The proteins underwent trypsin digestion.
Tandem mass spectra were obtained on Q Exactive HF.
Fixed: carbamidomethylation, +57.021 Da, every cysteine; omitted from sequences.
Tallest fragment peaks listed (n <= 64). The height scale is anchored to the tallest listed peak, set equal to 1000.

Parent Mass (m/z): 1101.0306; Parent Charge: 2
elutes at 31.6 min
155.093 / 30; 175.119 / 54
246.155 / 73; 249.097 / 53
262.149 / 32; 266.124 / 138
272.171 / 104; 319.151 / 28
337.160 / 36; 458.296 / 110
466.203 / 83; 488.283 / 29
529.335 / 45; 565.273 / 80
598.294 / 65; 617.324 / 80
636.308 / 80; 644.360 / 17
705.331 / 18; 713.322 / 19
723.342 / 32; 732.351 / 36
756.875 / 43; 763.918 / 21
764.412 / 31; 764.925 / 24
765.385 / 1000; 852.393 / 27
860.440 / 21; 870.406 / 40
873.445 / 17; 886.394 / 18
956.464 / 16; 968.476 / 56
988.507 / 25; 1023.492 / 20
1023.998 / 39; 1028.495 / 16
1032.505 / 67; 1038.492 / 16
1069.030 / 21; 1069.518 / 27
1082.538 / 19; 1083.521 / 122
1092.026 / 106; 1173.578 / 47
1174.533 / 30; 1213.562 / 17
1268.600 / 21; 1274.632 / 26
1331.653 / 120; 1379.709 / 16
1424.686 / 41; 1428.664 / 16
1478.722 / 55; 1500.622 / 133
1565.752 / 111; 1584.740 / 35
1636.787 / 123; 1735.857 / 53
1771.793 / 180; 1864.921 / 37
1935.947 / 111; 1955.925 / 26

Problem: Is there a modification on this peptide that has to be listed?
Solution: No modification to report.

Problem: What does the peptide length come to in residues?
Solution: Residues: 20.

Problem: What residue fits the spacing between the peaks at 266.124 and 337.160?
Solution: With a residue mass of 71.037, alanine (A) matches the gap of 71.036.

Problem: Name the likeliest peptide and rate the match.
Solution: HQAEVASFGTGQQKDELEAR (confidence 99%)

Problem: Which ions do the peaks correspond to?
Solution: 175.119 (y1), 246.155 (y2), 249.097 (b2-NH3), 266.124 (b2), 319.151 (b3-H2O), 337.160 (b3), 466.203 (b4), 488.283 (y4), 565.273 (b5), 617.324 (y5), 636.308 (b6), 705.331 (b7-H2O), 723.342 (b7), 732.351 (y6), 852.393 (b8-H2O), 860.440 (y7), 870.406 (b8), 968.476 (y18^2), 988.507 (y8), 1023.492 (y19-H2O^2), 1023.998 (y19-NH3^2), 1032.505 (y19^2), 1092.026 (p-H2O^2), 1173.578 (y10), 1213.562 (b12), 1274.632 (y11), 1331.653 (y12), 1478.722 (y13), 1565.752 (y14), 1584.740 (b15), 1636.787 (y15), 1735.857 (y16), 1935.947 (y18), 1955.925 (b18)

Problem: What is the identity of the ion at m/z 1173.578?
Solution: Ion: y10. m/z: 1173.578. Corresponds to the last 10 residues (GQQKDELEAR), charge 1+.

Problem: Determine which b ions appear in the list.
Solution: b2, b3, b4, b5, b6, b7, b8, b12, b15 and b18.

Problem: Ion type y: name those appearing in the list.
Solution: y1, y2, y4, y5, y6, y7, y8, y10, y11, y12, y13, y14, y15, y16, y18 and y19.

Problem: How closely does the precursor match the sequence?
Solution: The calculated m/z is 1101.0327, so the error is -1.9 ppm.